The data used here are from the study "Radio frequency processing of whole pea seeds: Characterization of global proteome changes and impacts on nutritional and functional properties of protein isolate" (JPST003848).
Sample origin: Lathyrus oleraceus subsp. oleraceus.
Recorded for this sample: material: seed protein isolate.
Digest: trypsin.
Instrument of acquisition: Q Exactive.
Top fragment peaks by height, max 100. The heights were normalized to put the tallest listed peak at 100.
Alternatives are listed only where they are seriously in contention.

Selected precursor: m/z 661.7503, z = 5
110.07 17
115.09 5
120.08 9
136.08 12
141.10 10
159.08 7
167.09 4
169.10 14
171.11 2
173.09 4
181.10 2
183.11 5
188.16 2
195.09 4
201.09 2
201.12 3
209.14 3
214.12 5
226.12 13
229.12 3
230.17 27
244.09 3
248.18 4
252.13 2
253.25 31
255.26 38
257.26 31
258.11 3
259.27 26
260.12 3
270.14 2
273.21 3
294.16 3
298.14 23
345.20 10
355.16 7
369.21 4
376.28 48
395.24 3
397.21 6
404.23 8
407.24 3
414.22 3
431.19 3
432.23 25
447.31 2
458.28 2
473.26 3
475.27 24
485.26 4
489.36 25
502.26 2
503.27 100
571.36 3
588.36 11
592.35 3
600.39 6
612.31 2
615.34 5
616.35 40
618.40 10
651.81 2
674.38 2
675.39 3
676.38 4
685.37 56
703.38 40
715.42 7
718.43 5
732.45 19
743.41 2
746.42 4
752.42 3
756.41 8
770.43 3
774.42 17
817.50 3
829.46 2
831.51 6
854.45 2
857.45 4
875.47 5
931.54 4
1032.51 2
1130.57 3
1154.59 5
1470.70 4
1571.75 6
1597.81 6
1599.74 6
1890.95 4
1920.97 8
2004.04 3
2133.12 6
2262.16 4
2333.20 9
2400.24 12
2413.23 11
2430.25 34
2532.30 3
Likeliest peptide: [TMT6plex]-DSAISATPAEVLGHVFGLSPQEVNELK[TMT6plex] plus a calcium ion in place of two protons (+37.947 Da), site not determined, highly likely, 90%
Protein's organism: Pisum sativum
Precursor neutral mass: 3303.715 Da
Assigned peaks:
376.28  y1
489.36  y2
618.40  y3
732.45  y4
831.51  y5
612.31  y8++
1920.97  y15
2133.12  y17
2262.16  y18
2333.20  y19
2430.25  y20
345.20  b1
432.23  b2
503.27  b3
616.35  b4
703.38  b5
774.42  b6
875.47  b7
600.39  y3-H2O
715.42  y4-NH3
2413.23  y20-NH3
414.22  b2-H2O
485.26  b3-H2O
685.37  b5-H2O
756.41  b6-H2O
857.45  b7-H2O
1154.59  b10-H2O
404.23  a2
475.27  a3
588.36  a4
675.39  a5
746.42  a6
141.10  int PA-CO
169.10  int PA
171.11  int LG
173.09  int AT
183.11  int IS-H2O
195.09  int GH
201.09  int AE
201.12  int IS
214.12  int VN
226.12  int PQ
229.12  int EV
244.09  int NE
252.13  int ATP-H2O
260.12  int SAT
270.14  int ATP
294.16  int GHV
298.14  int PAE
397.21  int PAEV
407.24  int VLGH
110.07  imm. H
120.08  imm. F
230.17  whole tag